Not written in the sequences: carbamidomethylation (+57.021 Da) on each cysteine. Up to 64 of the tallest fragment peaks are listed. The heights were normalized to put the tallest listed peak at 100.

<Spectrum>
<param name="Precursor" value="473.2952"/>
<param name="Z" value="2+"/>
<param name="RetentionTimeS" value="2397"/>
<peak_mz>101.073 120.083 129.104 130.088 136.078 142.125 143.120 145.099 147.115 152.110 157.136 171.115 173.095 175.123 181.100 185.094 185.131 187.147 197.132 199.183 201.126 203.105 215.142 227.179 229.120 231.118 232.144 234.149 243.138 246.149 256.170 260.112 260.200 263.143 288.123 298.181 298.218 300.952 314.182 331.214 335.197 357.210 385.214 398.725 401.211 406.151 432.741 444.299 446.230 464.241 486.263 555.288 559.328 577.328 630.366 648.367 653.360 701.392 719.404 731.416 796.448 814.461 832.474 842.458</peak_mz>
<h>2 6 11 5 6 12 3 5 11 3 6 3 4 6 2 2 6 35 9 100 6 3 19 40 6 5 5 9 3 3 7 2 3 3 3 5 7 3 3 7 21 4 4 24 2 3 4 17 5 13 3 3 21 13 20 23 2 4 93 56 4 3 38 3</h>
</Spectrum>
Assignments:
y1	147.115
y2	234.149
y3	335.197
y4	464.241
y5	577.328
y6	648.367
y7	719.404
b2	227.179
b3	298.218
y1-18	129.104
y1-17	130.088
y4-18	446.230
y7-18	701.392
a2	199.183
int. LA-28	157.136
int. LA	185.131
int. IE	243.138
int. LAA	256.170
int. AAIE	385.214
What it could be:
* LLAAIETSK (0.90)
Error: +22.8 ppm | Bonds covered: 7 of 8 | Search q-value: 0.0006 | Source protein: DNA ligase (ligA, A0A1D2LXL3) | Location: 487-495 | Protein's organism: Brochothrix thermosphacta | Observed mass: 944.576 Da | Stretches of unproven order: none
Likely interfering peptide: ITTADIVGR (2+, m/z 473.28): y1 175.123, b2 215.142, y2 232.144, y3 331.214, y4 444.299, y5 559.328, y6 630.366, y7 731.416

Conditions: Recorded for this sample: material: bacterial cells; medium: meat simulation medium; time: exponential growth phase. For digestion, trypsin was used. MS2 spectra: HCD, acquired on Q Exactive HF-X.